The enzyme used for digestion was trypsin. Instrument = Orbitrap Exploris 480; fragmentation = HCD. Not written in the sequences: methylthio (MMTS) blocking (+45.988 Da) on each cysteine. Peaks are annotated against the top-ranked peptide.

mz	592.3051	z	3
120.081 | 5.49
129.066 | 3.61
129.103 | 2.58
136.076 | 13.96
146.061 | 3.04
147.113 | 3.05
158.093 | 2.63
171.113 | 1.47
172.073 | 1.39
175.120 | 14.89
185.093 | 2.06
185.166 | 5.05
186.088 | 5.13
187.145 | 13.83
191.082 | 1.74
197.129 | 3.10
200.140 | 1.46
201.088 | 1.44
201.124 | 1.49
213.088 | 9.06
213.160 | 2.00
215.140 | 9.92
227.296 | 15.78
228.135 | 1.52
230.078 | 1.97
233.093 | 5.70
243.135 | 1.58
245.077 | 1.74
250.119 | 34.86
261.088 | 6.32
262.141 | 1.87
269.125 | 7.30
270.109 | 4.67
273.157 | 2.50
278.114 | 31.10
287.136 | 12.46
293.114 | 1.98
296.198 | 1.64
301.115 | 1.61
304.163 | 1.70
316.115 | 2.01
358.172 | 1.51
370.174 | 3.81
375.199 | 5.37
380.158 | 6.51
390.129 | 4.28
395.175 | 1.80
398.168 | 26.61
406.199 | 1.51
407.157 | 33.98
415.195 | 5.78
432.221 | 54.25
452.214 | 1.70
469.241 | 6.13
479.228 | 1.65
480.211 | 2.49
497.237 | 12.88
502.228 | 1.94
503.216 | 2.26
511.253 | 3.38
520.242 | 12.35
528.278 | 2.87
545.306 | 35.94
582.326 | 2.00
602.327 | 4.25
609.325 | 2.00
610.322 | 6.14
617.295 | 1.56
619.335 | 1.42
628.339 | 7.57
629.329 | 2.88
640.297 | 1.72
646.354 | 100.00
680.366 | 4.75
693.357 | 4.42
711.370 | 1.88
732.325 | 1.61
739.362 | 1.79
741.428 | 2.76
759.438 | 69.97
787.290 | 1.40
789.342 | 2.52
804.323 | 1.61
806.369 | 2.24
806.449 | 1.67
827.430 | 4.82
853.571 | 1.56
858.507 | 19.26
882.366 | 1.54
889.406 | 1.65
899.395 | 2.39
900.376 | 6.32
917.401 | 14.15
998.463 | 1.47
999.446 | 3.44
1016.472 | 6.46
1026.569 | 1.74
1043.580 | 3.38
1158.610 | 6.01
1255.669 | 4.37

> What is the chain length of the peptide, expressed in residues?
It contains 16 residues.

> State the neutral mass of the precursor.
(m/z − 1.00728) × 3 = 1773.893 Da.

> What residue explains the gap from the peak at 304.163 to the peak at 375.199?
A gap of 71.036 fits alanine (A), residue mass 71.037.

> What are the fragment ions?
mz,ion
175.120,y1 +R
304.163,y2 +E
375.199,y3 +A
432.221,y4 +G
545.306,y5 +I
273.157,y5(2+)
646.354,y6 +T
759.438,y7 +I
858.507,y8 +V
1043.580,y10 +GQ
1158.610,y11 +D
1255.669,y12 +P
628.339,y12(2+)
278.114,b2 +NY
407.157,b3 +E
520.242,b4 +L
617.295,b5 +P
732.325,b6 +D
789.342,b7 +G
917.401,b8 +Q
1016.472,b9 +V
158.093,y1-NH3
287.136,y2-NH3
358.172,y3-NH3
415.195,y4-NH3
528.278,y5-NH3
629.329,y6-NH3
741.428,y7-H2O
1026.569,y10-NH3
619.335,y12-H2O(2+)
261.088,b2-NH3
390.129,b3-NH3
502.228,b4-H2O
503.216,b4-NH3
899.395,b8-H2O
900.376,b8-NH3
998.463,b9-H2O
999.446,b9-NH3
250.119,a2
889.406,a8
129.066,internal GA
171.113,internal IG
185.093,internal PD-CO
185.166,internal VI-CO
186.088,internal GQ
187.145,internal IT-CO
197.129,internal IT-H2O
200.140,internal QV-CO
201.088,internal AE
213.088,internal PD
213.160,internal VI
215.140,internal IT
228.135,internal QV
243.135,internal EL
270.109,internal PDG
293.114,internal YE
301.115,internal DGQ
398.168,internal PDGQ
406.199,internal YEL
497.237,internal PDGQV
610.322,internal PDGQVI
136.076,Y immonium

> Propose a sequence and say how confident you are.
NYELPDGQVITIGAER
Estimated probability: 0.99